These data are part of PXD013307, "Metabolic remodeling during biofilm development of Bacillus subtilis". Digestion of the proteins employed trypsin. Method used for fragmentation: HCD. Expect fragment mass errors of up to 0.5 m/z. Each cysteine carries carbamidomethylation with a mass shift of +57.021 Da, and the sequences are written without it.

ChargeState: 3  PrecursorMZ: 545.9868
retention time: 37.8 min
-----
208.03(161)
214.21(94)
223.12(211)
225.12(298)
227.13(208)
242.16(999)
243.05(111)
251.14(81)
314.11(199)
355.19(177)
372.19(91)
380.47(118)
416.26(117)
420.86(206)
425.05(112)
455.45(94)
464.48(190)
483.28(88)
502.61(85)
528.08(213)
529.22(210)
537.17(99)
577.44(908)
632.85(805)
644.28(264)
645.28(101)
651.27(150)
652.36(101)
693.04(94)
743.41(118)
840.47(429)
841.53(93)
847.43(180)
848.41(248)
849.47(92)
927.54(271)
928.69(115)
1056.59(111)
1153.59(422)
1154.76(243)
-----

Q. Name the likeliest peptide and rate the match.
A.
  LQIQPESPVVELKR, 99%

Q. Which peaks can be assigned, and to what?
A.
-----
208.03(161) unassigned
214.21(94) a2
223.12(211) unassigned
225.12(298) b2-NH3
227.13(208) unassigned
242.16(999) b2
243.05(111) unassigned
251.14(81) unassigned
314.11(199) unassigned
355.19(177) b3
372.19(91) y6²⁺
380.47(118) unassigned
416.26(117) y3
420.86(206) y7²⁺
425.05(112) unassigned
455.45(94) unassigned
464.48(190) y8²⁺
483.28(88) b4
502.61(85) unassigned
528.08(213) unassigned
529.22(210) unassigned
537.17(99) unassigned
577.44(908) y10²⁺
632.85(805) y11-H2O²⁺ or y11-NH3²⁺
644.28(264) y5
645.28(101) y5 13C
651.27(150) unassigned
652.36(101) unassigned
693.04(94) unassigned
743.41(118) y6
840.47(429) y7
841.53(93) y7 13C
847.43(180) unassigned
848.41(248) unassigned
849.47(92) unassigned
927.54(271) y8
928.69(115) y8 13C
1056.59(111) y9
1153.59(422) y10
1154.76(243) y10 13C
-----

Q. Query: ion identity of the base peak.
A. m/z 242.16 is assigned as b2, that is, the first 2 residues (LQ), charge 1+.

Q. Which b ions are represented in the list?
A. b2, b3 and b4.

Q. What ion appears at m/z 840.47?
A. At m/z 840.47 the ion is y7, which denotes the last 7 residues (PVVELKR), charge 1+.